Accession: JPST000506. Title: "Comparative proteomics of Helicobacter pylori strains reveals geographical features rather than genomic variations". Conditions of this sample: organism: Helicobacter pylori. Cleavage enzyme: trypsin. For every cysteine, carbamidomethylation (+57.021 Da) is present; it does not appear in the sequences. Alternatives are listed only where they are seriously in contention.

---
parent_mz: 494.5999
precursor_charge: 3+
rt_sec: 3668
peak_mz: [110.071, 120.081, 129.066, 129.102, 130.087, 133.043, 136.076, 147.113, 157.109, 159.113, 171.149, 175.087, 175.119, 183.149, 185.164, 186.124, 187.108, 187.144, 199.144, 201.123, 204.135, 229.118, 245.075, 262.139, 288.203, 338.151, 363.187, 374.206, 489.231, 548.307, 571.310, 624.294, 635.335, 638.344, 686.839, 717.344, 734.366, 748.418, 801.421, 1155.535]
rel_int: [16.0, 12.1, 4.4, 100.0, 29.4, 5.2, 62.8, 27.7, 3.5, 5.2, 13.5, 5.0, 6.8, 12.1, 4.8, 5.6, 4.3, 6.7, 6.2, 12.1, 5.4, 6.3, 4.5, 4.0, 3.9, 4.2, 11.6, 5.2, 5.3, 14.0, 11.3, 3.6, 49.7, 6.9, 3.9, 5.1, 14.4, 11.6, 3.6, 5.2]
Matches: {"KVVEDYLSGKTDK": 0.99}
Formula: C65H108N16O23
Precursor mass error: +0.4 ppm
Intensity explained: 76%
Cleavages seen: 7 of 12
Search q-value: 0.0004
Source protein: ATP synthase gamma chain (atpG, P56082)
Taxon: Helicobacter pylori
Measured neutral mass: 1480.778 Da
Order not fixed by the main ion series: K1-D5, G9-K10
Assigned peaks: 129.102 (y1-H2O), 130.087 (y1-NH3), 136.076 (Imm-Y), 147.113 (y1), 171.149 (internal VV-CO), 186.124 (internal GK), 199.144 (internal VV), 201.123 (internal LS), 229.118 (internal VE), 245.075 (internal ED), 262.139 (y2), 363.187 (y3), 374.206 (internal SGKT), 548.307 (y5), 571.310 (b5), 635.335 (y6), 717.344 (b6-NH3), 734.366 (b6), 748.418 (y7)